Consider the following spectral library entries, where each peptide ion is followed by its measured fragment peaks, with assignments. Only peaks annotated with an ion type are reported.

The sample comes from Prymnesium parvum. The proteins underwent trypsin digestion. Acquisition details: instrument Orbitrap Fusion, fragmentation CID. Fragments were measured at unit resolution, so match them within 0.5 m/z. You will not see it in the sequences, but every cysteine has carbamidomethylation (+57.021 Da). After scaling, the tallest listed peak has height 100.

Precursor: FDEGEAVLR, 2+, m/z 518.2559
175.17/12 y1
235.17/19 a2
245.13/6 b2-H2O
263.14/55 b2
288.24/34 y2
364.24/3 a3
374.15/2 b3-H2O
387.27/26 y3
392.19/33 b3
393.05/3 b3 13C
431.16/4 b4-H2O
449.18/6 b4
458.37/55 y4
509.29/60 p-H2O 2+
560.24/10 b5-H2O
578.19/19 b5
587.39/19 y5
588.34/5 y5 13C
631.27/4 b6-H2O
644.41/72 y6
645.26/3 y6 13C
649.26/9 b6
730.32/5 b7-H2O
748.38/13 b7
755.45/4 y7-H2O
773.47/100 y7
861.40/7 b8
Confidence in the match: 99%

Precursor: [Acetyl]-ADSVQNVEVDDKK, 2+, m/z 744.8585
229.11/6 b2
275.20/38 y2
288.14/9 a3
298.10/66 b3-H2O
316.19/26 b3
372.22/4 y3-H2O
387.21/5 a4
390.26/24 y3
397.20/71 b4-H2O
415.21/39 b4
416.29/9 b4 13C
487.26/6 y4-H2O
505.28/45 y4
525.20/4 b5-H2O
537.78/5 y9 2+
543.21/5 b5
586.31/5 y5-H2O
587.38/14 y5-NH3 or y10 2+
604.39/40 y5
630.83/58 y11 2+
639.25/3 b6-H2O
640.23/7 b6-NH3
657.31/34 b6
688.33/27 y12 2+
715.42/18 y6-H2O
733.41/87 y6
735.91/35 p-H2O 2+
756.40/90 b7
814.49/4 y7-H2O
832.47/39 y7
867.47/3 b8-H2O
868.37/4 b8-NH3
885.35/24 b8
928.53/9 y8-H2O
929.46/14 y8-NH3
946.54/100 y8
967.39/5 b9-NH3
984.52/10 b9
1056.57/13 y9-H2O
1057.52/54 y9-NH3
1071.57/3 a10
1074.57/88 y9
1173.60/12 y10
Confidence in the match: 99%